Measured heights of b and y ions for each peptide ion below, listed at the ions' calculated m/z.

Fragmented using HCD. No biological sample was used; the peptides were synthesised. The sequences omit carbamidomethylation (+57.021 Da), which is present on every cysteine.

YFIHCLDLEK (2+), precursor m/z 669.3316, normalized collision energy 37
147.113	924	y1
276.155	374	y2
311.139	999	b2
389.239	466	y3
424.223	31	b3
457.724	889	y7 2+
475.215	63	b7 2+
504.266	315	y4
514.266	159	y8 2+
561.282	260	b4
587.800	68	y9 2+
617.350	396	y5
721.313	207	b5
777.381	947	y6
834.397	80	b6
914.440	808	y7
949.424	540	b7
1027.524	238	y8
1062.508	62	b8
1174.593	54	y9
1191.550	15	b9

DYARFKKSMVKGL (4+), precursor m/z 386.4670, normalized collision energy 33
132.102	953	y1
189.123	322	y2
279.098	63	b2
317.218	639	y3
381.731	103	y7 2+
391.203	92	b6 2+
398.578	76	y10 3+
416.287	242	y4
422.257	999	y11 3+
455.251	50	b7 2+
476.611	234	y12 3+
519.312	32	y9 2+
547.327	113	y5
613.821	30	b10 2+
632.882	33	y11 2+
634.359	243	y6
762.454	31	y7
781.399	33	b6

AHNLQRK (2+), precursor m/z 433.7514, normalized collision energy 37
147.113	320	y1
209.103	999	b2
398.233	394	y6 2+
544.357	248	y4
658.399	862	y5